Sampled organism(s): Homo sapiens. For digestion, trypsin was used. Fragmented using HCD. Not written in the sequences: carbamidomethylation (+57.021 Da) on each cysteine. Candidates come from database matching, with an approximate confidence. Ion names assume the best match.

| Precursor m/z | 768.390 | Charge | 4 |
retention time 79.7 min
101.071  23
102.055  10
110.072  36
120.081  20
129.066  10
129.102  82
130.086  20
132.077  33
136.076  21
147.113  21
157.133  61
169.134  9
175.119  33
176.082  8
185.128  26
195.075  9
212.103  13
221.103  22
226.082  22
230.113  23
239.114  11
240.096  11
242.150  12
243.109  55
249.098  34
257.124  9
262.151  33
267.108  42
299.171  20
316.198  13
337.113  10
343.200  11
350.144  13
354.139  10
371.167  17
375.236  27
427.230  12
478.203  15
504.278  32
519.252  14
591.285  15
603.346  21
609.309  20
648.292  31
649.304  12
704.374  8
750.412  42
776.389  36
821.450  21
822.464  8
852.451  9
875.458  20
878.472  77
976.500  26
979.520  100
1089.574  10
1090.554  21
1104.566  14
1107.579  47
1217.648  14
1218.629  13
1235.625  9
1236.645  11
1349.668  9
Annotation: [(267.108, "b(2)"), (110.072, "imm(H)"), (776.389, "y(6)"), (249.098, "b(2)-H2O"), (262.151, "y(2)"), (175.119, "y(1)"), (648.292, "y(5)"), (976.500, "y(8)"), (101.071, "imm(Q)"), (875.458, "y(7)"), (591.285, "b(5)-H2O"), (478.203, "b(4)-H2O"), (519.252, "y(4)"), (1104.566, "y(9)"), (1217.648, "y(10)"), (350.144, "b(3)-H2O"), (240.096, "b(4)-NH3++"), (343.200, "int TQL"), (239.114, "a(2)"), (102.055, "a(1)"), (704.374, "b(6)-H2O")]
Suggested sequence: EHTQLLQQSSSQKDEILQTVKEEQSR selected as M+1
Match probability: 40%
Other contenders: EHTQLLQQ[Deamidated]SSSQKDEILQTVKEEQSR - 20%; EHTQLLQ[Deamidated]QSSSQKDEILQTVKEEQSR - 15%; EHTQLLQQSSSQ[Deamidated]KDEILQTVKEEQSR - 15%
Species: Homo sapiens